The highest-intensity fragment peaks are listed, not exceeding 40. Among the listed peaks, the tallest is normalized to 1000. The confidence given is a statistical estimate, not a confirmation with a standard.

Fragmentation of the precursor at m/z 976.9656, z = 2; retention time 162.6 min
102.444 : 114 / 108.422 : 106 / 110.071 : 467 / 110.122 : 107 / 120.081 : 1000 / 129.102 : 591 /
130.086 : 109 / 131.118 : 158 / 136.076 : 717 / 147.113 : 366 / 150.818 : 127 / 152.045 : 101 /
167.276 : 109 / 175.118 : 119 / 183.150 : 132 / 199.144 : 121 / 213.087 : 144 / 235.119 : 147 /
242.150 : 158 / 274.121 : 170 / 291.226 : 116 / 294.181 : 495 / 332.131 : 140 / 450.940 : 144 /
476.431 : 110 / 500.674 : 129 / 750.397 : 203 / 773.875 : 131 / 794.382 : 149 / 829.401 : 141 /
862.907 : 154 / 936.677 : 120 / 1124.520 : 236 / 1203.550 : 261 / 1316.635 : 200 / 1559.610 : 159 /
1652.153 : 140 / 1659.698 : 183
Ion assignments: 147.11 = y1 +K, 294.18 = y2 +F, 750.40 = y6, 1124.52 = y9 +MQD, 862.91 = y14(2+), 829.40 = b7, 1203.55 = b10 +MQD, 1316.64 = b11 +L, 129.10 = y1-H2O, 130.09 = y1-NH3, 120.08 = imm. F
Sequence: LDSELRN(+0.98)MQDLVEDFK (prob. 85%)
Modifications: deamidation on N7 | Formula: C83H133N21O31S | Calculated mass: 1951.9197 Da | Precursor error: -1.6 ppm | Intensity explained: 45% | Bond coverage: 6 of 15 | Taxon: Homo sapiens | Residues the ladder does not order: L1-D2, S3-N7, M8-D10, V12-D14

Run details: The sample was obtained from Homo sapiens. Frozen tumor tissue digested with trypsin; label-free nanoLC-MS/MS on Ultimate 3000 RSLC with EASY-Spray C18 50 cm column coupled to Q Exactive Plus, data-dependent top-15 HCD acquisition. Digested with trypsin. The peptide ions were fragmented by HCD; the mass spectrometer was Q Exactive Plus.